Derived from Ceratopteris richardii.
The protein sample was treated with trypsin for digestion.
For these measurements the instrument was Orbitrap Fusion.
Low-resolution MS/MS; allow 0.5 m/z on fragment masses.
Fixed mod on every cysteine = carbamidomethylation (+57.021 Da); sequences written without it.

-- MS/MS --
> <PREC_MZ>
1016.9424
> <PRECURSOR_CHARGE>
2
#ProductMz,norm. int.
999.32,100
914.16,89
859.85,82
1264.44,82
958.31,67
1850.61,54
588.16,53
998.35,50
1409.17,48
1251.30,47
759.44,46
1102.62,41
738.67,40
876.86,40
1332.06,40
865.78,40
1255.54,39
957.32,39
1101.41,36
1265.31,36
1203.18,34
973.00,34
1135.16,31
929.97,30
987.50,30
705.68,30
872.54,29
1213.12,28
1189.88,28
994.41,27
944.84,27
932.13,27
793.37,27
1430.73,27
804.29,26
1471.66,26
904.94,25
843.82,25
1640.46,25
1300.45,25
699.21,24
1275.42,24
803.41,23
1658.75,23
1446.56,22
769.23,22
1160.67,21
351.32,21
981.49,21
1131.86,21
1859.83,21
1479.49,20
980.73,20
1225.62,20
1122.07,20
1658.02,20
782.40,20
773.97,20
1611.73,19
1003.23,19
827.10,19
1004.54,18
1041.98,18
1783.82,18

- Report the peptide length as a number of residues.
  17 residues.

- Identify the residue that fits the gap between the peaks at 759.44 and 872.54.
  Peak-to-peak difference 113.10; matches leucine or isoleucine (L/I), residue mass 113.08.

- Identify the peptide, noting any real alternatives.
  IYDYDVYNDLGNPDNDK
Match confidence: 99%

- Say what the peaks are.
  588.16 = y5; 759.44 = y7; 872.54 = y8; 987.50 = y9; 1101.41 = y10; 1264.44 = y11; 769.23 = b6; 1265.31 = y11 isotope